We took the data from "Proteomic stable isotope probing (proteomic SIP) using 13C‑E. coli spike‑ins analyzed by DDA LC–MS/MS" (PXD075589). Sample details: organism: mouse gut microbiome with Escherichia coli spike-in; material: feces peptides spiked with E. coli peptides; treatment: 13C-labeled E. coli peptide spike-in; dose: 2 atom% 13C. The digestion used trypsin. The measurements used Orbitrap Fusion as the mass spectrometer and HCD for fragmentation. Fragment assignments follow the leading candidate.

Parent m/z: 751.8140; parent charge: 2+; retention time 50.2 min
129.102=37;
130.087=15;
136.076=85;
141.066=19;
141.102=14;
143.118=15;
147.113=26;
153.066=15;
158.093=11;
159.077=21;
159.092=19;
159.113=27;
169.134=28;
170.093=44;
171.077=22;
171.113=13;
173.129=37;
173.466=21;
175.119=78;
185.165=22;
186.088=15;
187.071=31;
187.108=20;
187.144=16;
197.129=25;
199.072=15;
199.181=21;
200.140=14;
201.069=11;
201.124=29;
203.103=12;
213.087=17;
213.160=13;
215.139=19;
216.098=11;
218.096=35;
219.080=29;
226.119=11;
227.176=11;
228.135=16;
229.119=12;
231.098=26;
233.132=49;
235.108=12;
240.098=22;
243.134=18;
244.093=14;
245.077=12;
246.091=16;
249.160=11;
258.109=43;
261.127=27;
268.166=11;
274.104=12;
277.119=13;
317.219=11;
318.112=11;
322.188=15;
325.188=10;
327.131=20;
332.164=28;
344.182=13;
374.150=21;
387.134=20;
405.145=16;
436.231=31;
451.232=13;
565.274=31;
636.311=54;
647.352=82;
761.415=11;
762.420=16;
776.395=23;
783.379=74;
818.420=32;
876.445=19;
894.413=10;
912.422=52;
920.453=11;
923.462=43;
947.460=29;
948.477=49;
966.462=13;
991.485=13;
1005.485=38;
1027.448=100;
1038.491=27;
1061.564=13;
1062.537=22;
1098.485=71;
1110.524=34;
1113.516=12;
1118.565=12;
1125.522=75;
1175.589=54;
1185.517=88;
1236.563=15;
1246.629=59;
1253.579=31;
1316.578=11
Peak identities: 175.119 -> y1 +R | 322.188 -> y2 +F | 436.231 -> y3 +N | 565.274 -> y4 +E | 636.311 -> y5 +A | 783.379 -> y6 +F | 912.422 -> y7 +E | 1027.448 -> y8 +D | 1098.485 -> y9 +A | 1185.517 -> y10 +S | 187.071 -> b2 +AD | 318.112 -> b3 +M | 405.145 -> b4 +S | 158.093 -> y1-NH3 | 894.413 -> y7-H2O | 387.134 -> b4-H2O | 159.077 -> a2 | 274.104 -> SAD internal
Match: ADMSADEFAENFR (very high)
Chemical formula: C63H91N17O24S
Mass error: -0.6 ppm
Explained intensity: 27%
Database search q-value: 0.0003
Neutral mass: 1501.613 Da
Residues whose order the peaks leave open: A1-D2